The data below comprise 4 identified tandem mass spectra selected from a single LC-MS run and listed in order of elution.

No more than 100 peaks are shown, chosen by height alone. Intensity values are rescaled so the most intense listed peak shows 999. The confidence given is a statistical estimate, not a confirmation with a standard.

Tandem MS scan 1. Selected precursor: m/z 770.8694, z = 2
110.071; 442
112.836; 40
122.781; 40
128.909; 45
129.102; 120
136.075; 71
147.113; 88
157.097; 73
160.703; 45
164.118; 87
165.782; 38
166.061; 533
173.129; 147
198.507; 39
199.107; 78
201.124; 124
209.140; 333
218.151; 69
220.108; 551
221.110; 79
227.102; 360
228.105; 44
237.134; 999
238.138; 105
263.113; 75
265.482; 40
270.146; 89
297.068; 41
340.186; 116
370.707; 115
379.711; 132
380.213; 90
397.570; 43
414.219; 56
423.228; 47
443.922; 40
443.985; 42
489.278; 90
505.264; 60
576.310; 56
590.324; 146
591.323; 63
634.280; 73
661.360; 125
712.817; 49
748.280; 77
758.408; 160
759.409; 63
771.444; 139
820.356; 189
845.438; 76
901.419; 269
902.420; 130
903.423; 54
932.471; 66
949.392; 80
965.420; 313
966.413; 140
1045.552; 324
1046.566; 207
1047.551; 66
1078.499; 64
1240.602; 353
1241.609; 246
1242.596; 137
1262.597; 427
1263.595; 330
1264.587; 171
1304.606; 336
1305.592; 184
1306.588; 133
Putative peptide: VHPEIPESM(ox)SAEAK, probable, 90%
Modified residues: oxidation on M9
Molecular formula: C65H105N17O24S
Bond coverage: 6 of 13
From protein: mitogen-activated protein kinase kinase kinase (MAP3K5, A0A8C0M897)
Residues whose order the peaks leave open: V1-H2, P3-E4, P6-M9, S10-E12
Peak assignments:
* 110.071 = imm(H)
* 129.102 = y1-H2O
* 147.113 = y1
* 201.124 = y2-NH3
* 209.140 = a2
* 218.151 = y2
* 237.134 = b2
* 238.138 = b2 13C
* 340.186 = int. PEI
* 505.264 = y5
* 576.310 = b5
* 634.280 = y6-H2O
* 712.817 = y13-NH3²⁺
* 965.420 = y9
* 1078.499 = y10
* 1240.602 = y12-CH4SO
* 1241.609 = y12-CH4SO 13C
* 1304.606 = y12
* 1305.592 = b12-H2O
* 1306.588 = b12-H2O 13C

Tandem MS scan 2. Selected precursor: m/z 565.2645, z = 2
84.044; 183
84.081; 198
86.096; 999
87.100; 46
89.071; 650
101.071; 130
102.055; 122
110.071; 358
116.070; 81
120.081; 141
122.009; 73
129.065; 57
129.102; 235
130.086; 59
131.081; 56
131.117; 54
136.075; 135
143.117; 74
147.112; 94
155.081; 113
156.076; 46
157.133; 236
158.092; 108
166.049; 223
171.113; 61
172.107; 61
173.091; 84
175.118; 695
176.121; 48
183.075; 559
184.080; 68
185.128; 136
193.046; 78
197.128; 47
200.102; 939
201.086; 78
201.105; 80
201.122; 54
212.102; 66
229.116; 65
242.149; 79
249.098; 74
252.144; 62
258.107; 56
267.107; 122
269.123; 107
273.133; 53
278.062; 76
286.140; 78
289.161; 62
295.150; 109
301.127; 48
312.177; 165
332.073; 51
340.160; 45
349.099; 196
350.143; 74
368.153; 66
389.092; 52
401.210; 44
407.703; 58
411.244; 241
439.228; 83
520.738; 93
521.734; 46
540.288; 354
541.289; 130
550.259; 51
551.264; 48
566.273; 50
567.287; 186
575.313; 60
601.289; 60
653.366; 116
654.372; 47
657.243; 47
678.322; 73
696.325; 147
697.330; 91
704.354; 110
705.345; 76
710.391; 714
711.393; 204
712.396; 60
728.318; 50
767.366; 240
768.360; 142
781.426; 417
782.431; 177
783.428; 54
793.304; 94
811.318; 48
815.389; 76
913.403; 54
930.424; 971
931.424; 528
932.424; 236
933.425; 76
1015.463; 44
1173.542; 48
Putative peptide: AQC[+45.9877]AGIEVHR, probable, 90%
From protein: Golgin A3 (GOLGA3, A0A8C0PBI3)
Peak assignments:
* 84.044 = imm(E-H2O)
* 86.096 = imm(L/I)
* 87.100 = imm(L/I) 13C
* 101.071 = imm(Q)
* 102.055 = imm(E)
* 110.071 = imm(H)
* 129.065 = int. AG
* 143.117 = int. GI-CO
* 158.092 = y1-NH3
* 171.113 = int. GI
* 172.107 = a2
* 175.118 = y1
* 176.121 = y1 13C
* 183.075 = b2-NH3
* 184.080 = b2-NH3 13C
* 200.102 = b2
* 201.105 = b2 13C
* 201.122 = int. EV-CO
* 229.116 = int. EV
* 242.149 = int. AGI
* 278.062 = int. QC[+45.9877]
* 295.150 = y2-NH3
* 312.177 = y2
* 332.073 = b3-NH3
* 349.099 = b3
* 411.244 = y3
* 520.738 = y9-H2O²⁺
* 540.288 = y4
* 541.289 = y4 13C
* 653.366 = y5
* 654.372 = y5 13C
* 710.391 = y6
* 711.393 = y6 13C
* 712.396 = y6 13C2
* 781.426 = y7
* 782.431 = y7 13C
* 783.428 = y7 13C2
* 913.403 = y8-NH3
* 930.424 = y8
* 931.424 = y8 13C
* 932.424 = y8 13C2
* 933.425 = y8 13C3

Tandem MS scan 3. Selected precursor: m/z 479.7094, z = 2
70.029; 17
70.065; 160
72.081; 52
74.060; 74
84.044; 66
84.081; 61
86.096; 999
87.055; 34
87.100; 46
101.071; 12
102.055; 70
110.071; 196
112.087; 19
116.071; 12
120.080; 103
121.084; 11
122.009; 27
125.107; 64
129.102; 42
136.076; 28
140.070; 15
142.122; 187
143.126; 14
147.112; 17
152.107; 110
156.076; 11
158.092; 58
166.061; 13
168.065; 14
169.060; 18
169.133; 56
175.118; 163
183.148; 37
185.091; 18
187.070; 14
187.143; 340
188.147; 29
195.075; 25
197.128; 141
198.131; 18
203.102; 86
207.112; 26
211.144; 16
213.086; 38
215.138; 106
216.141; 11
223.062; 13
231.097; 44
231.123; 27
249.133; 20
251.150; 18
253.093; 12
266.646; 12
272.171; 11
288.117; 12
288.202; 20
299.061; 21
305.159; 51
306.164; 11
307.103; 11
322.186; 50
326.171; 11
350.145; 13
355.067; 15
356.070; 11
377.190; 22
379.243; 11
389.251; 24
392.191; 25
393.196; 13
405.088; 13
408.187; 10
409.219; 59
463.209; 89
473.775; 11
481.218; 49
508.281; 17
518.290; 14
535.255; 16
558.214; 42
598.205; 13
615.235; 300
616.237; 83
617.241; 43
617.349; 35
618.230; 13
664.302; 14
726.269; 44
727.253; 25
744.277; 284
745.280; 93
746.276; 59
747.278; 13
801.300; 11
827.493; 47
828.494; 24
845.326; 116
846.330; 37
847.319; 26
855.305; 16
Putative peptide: LTEGC[+45.9877]SFR, probable, 90%
Peak assignments:
* 74.060 = imm(T)
* 84.044 = imm(E-H2O)
* 86.096 = imm(L/I)
* 87.100 = imm(L/I) 13C
* 102.055 = imm(E)
* 112.087 = imm(R-NH3)
* 120.080 = imm(F)
* 121.084 = imm(F) 13C
* 158.092 = y1-NH3
* 169.060 = int. EG-H2O
* 175.118 = y1
* 187.070 = int. EG
* 187.143 = a2
* 188.147 = a2 13C
* 197.128 = b2-H2O
* 198.131 = b2-H2O 13C
* 203.102 = int. TE-CO
* 213.086 = int. TE-H2O
* 215.138 = b2
* 216.141 = b2 13C
* 231.097 = int. TE
* 288.117 = int. TEG
* 305.159 = y2-NH3
* 306.164 = y2-NH3 13C
* 322.186 = y2
* 326.171 = b3-H2O
* 392.191 = y3-NH3
* 393.196 = y3-NH3 13C
* 409.219 = y3
* 558.214 = y4
* 598.205 = y5-NH3
* 615.235 = y5
* 616.237 = y5 13C
* 617.241 = y5 13C2
* 726.269 = y6-H2O
* 727.253 = y6-NH3
* 744.277 = y6
* 745.280 = y6 13C
* 746.276 = y6 13C2
* 747.278 = y6 13C3
* 845.326 = y7
* 846.330 = y7 13C
Probably co-isolated: KHLEINPDHPIVETLR, 4+, precursor 478.52. Ions: y2 288.202, b3 379.243, y3 389.251, y4 518.290, y7 827.493

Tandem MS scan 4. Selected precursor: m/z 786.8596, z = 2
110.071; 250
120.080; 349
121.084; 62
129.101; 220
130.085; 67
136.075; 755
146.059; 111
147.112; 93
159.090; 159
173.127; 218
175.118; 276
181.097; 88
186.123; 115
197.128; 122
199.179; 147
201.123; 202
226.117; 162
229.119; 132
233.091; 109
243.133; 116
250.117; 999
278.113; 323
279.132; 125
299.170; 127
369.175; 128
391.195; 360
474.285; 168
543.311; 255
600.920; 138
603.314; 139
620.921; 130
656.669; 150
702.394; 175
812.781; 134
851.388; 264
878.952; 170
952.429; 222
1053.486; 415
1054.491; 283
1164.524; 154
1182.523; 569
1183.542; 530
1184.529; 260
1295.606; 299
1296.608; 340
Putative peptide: NYLETTC[+45.9877]VEWLR, probable, 90%
Peak assignments:
* 136.075 = imm(Y)
* 159.090 = imm(W)
* 175.118 = y1
* 201.123 = int. VE-CO
* 229.119 = int. VE
* 243.133 = int. LE
* 250.117 = a2
* 278.113 = b2
* 391.195 = b3
* 474.285 = y3
* 603.314 = y4
* 702.394 = y5
* 851.388 = y6
* 952.429 = y7
* 1053.486 = y8
* 1054.491 = y8 13C
* 1164.524 = y9-H2O
* 1182.523 = y9
* 1295.606 = y10
* 1296.608 = y10 13C

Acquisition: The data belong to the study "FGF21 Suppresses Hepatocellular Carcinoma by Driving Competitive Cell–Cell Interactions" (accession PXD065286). Organism of origin: Canis lupus familiaris. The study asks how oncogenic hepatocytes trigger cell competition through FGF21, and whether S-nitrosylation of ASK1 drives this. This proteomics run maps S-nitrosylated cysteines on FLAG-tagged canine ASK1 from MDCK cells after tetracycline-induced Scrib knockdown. MDCK cells with Tet-induced Scrib shRNA, biotin-switch assay, S-nitrosylated cysteines labelled with iodoTMT, anti-FLAG immunoprecipitation of ASK1, tryptic digestion, LC-MS/MS on Q Exactive. Conditions of this sample: strain: MDCK; material: cells; genotype: FLAG-tagged ASK1 stable expression with tetracycline-inducible Scrib shRNA; extract: biotin switch, anti-FLAG immunoprecipitation of ASK1, trypsin digest. The proteins had been digested by trypsin. Tandem mass spectra were obtained on Q Exactive.